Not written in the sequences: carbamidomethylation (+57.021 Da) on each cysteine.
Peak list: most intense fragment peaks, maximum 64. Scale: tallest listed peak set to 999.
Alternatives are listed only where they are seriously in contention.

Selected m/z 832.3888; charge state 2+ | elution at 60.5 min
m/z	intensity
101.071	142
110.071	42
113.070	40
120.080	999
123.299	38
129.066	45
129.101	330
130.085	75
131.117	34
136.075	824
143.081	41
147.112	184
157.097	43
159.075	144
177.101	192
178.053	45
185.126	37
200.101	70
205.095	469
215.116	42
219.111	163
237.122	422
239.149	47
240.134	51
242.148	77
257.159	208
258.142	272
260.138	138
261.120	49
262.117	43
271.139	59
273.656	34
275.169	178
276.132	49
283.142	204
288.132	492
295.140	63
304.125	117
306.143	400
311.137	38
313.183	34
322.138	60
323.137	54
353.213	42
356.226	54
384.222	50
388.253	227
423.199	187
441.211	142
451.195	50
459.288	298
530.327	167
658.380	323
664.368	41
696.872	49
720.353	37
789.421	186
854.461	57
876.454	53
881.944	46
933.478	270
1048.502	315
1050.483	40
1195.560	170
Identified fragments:
101.071 → Q immonium
120.080 → F immonium
129.066 → int. GA
129.101 → y1-H2O
130.085 → y1-NH3
136.075 → Y immonium
143.081 → int. AA
147.112 → y1
159.075 → int. GT
177.101 → a2
185.126 → int. AL
200.101 → int. GAA
205.095 → b2
242.148 → int. LQ
257.159 → y2-H2O
258.142 → y2-NH3
271.139 → int. GAAA
275.169 → y2
283.142 → int. YF-CO
288.132 → b3-H2O
304.125 → int. GTY-H2O
306.143 → b3
311.137 → int. YF
313.183 → int. ALQ
322.138 → int. GTY
384.222 → int. AALQ
388.253 → y3
451.195 → b4-H2O
459.288 → y4
530.327 → y5
658.380 → y7
789.421 → y8
876.454 → y9
933.478 → y10
1048.502 → y11
1195.560 → y12
Likeliest peptide: FGTYFDGSMGAAALQK
Conf.: confident, 99%
Mods: none; Calculated monoisotopic mass: 1662.7712 Da; Error: -4.9 ppm; From protein: DNA-directed RNA polymerase subunit beta' (rpoC, Q8CJT1); Protein's organism: Streptomyces coelicolor; Neutral mass: 1662.763 Da; Order taken from the database: F1-G2, G10-A11

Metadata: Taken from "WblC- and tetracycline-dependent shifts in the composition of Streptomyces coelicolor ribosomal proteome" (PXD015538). The sample was prepared from Streptomyces coelicolor A3(2). Conditions of this sample: strain: A3(2); material: 70S ribosome fraction; genotype: wild type; treatment: untreated. Digestion of the proteins employed trypsin. Fragmentation by HCD; spectra measured on Q Exactive.